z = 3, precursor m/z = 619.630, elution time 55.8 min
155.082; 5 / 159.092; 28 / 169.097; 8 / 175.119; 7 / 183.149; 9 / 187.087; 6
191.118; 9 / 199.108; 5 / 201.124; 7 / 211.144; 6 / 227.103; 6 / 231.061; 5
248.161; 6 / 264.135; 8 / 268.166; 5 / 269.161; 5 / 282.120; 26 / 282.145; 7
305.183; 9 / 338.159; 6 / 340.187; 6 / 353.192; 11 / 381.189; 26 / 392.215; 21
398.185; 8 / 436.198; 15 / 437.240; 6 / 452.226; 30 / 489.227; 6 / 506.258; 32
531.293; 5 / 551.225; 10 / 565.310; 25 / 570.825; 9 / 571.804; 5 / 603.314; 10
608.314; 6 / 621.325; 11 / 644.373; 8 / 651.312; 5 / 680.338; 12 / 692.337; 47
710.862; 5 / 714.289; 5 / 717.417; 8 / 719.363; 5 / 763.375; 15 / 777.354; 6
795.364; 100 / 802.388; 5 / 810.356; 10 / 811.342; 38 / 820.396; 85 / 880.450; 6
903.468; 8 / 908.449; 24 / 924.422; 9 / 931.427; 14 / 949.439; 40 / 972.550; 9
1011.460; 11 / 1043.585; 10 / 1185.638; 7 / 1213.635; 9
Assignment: GSHVAIDDIEGAWNSGTK (prob. 0.99)
Mods: none
Elemental formula: C79H121N23O29
Theoretical neutral mass: 1855.8701 Da
Matched intensity: 65%
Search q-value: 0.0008
Neutral mass: 1855.868 Da
Annotated peaks:
155.082; 5 (unassigned) / 159.092; 28 (immonium W) / 169.097; 8 (unassigned) / 175.119; 7 (unassigned) / 183.149; 9 (unassigned) / 187.087; 6 (unassigned)
191.118; 9 (unassigned) / 199.108; 5 (unassigned) / 201.124; 7 (unassigned) / 211.144; 6 (unassigned) / 227.103; 6 (unassigned) / 231.061; 5 (int. DD)
248.161; 6 (y2) / 264.135; 8 (unassigned) / 268.166; 5 (unassigned) / 269.161; 5 (unassigned) / 282.120; 26 (b3) / 282.145; 7 (unassigned)
305.183; 9 (y3) / 338.159; 6 (y6-17^2+) / 340.187; 6 (unassigned) / 353.192; 11 (a4) / 381.189; 26 (b4) / 392.215; 21 (y4)
398.185; 8 (b8^2+) / 436.198; 15 (unassigned) / 437.240; 6 (unassigned) / 452.226; 30 (b5) / 489.227; 6 (y5-17) / 506.258; 32 (y5)
531.293; 5 (unassigned) / 551.225; 10 (unassigned) / 565.310; 25 (b6) / 570.825; 9 (unassigned) / 571.804; 5 (unassigned) / 603.314; 10 (unassigned)
608.314; 6 (unassigned) / 621.325; 11 (unassigned) / 644.373; 8 (unassigned) / 651.312; 5 (unassigned) / 680.338; 12 (b7) / 692.337; 47 (y6)
710.862; 5 (unassigned) / 714.289; 5 (unassigned) / 717.417; 8 (unassigned) / 719.363; 5 (unassigned) / 763.375; 15 (y7) / 777.354; 6 (b8-18)
795.364; 100 (b8) / 802.388; 5 (y8-18) / 810.356; 10 (unassigned) / 811.342; 38 (unassigned) / 820.396; 85 (y8) / 880.450; 6 (a9)
903.468; 8 (unassigned) / 908.449; 24 (b9) / 924.422; 9 (unassigned) / 931.427; 14 (y9-18) / 949.439; 40 (y9) / 972.550; 9 (unassigned)
1011.460; 11 (unassigned) / 1043.585; 10 (unassigned) / 1185.638; 7 (unassigned) / 1213.635; 9 (unassigned)

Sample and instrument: For digestion, trypsin was used. Fragment spectra were generated by HCD and measured on Orbitrap Exploris 480.